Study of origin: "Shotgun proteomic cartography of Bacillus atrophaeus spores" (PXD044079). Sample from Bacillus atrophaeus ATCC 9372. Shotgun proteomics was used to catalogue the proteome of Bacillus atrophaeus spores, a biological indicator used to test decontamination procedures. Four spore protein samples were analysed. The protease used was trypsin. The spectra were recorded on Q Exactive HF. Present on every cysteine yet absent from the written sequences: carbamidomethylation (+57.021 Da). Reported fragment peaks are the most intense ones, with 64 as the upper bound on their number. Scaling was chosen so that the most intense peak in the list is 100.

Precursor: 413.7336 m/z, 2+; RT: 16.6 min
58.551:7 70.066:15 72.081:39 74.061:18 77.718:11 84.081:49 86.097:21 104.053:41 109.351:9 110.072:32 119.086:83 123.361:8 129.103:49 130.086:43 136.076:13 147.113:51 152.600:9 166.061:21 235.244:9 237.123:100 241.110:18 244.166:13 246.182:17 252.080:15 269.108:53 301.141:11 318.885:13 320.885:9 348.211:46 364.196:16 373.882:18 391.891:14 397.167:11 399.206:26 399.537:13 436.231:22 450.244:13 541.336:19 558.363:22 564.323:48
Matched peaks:
72.081 Imm-V
84.081 Imm-K-NH3
86.097 Imm-L/I
104.053 Imm-M
110.072 Imm-H
129.103 y1-H2O+
130.086 y1-NH3+
147.113 y1+
241.110 a2+
246.182 y2+
269.108 b2+
348.211 y6++
397.167 b3+
450.244 internal-HQAL
541.336 y5-NH3+
558.363 y5+
Suggested sequence: MHQALVK [0.99]
Modifications: none
Chemical formula: C36H63N11O9S
Calculated mass: 825.4531 Da
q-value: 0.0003
Source protein: Septum site-determining protein MinD (BATR1942_11760, A0ABN3ZBF1)
Observed mass: 825.453 Da